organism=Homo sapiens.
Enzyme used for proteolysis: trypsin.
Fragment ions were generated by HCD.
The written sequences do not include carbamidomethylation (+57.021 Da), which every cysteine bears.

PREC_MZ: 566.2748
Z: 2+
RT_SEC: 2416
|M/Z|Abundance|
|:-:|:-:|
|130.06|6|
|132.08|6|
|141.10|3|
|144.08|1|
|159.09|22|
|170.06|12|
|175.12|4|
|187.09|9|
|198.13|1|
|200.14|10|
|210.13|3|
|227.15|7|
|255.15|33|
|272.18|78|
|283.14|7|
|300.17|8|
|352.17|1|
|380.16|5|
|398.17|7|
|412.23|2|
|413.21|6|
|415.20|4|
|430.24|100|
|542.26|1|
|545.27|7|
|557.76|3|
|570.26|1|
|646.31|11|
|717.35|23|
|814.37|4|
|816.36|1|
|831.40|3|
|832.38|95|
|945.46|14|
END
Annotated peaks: 175.12 y1 +R | 430.24 y4 +PSA | 545.27 y5 +D | 646.31 y6 +T | 717.35 y7 +A | 832.38 y8 +N[Deamidated] | 945.46 y9 +I | 300.17 b2 +WI | 415.20 b3 +N[Deamidated] | 412.23 y4-H2O | 413.21 y4-NH3 | 814.37 y8-H2O | 398.17 b3-NH3 | 272.18 a2 | 557.76 parent-NH3(2+) | 159.09 immonium W
Suggested sequence: WIN[Deamidated]ATDPSAR
Confidence: 0.99
Explained intensity: 78%
Bonds covered: 7 of 9
Protein match: Asparagine synthetase [glutamine-hydrolyzing] (ASNS, P08243)
Protein positions: 541-550
Taxon: Homo sapiens
Measured neutral mass: 1130.535 Da